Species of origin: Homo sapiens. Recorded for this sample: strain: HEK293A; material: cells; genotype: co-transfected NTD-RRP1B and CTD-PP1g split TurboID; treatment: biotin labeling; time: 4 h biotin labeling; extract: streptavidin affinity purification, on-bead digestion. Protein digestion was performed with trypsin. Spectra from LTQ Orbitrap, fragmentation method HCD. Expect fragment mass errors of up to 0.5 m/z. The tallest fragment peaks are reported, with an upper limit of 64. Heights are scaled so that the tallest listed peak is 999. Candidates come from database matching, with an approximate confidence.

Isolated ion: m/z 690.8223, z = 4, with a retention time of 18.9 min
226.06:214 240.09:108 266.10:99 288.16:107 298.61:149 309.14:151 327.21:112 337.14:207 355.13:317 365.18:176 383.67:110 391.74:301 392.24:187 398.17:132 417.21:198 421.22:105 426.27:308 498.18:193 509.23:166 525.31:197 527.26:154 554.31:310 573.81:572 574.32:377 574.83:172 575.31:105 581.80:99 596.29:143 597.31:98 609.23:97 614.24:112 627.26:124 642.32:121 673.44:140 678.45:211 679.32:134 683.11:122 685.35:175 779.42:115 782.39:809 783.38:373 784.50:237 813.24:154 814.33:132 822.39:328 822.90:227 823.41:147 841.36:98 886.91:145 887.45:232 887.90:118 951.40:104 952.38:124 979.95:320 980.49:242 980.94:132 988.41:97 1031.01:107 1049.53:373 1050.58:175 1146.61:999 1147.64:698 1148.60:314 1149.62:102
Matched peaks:
b3	226.06
b4-H2O	337.14
b4	355.13
y6++	391.74
a5	398.17
y3	417.21
b5	426.27
b6-H2O	509.23
y9++	525.31
b6	527.26
y4	554.31
y10++	573.81
b7-H2O	596.29
b7	614.24
y11++	642.32
y5	685.35
y6	782.39
y6 isotope	783.38
y15++	822.39
b10-H2O	841.36
y16++	886.91
y17++	951.40
y8	952.38
y18++	979.95
b11	988.41
y9	1049.53
y9 isotope	1050.58
y10	1146.61
y10 isotope	1147.64
Rank 1: PGAEATSSTGEESGSEHPPAVPMHNKR 99%
Monoisotopic mass: 2759.2569 Da
Share of listed intensity explained: 60%
Bonds covered: 17 of 26
Peptide ends: one end was not made by the enzyme
Residues whose order the peaks leave open: P1-A3, S8-T9, S13-E16, A20-V21, N25-R27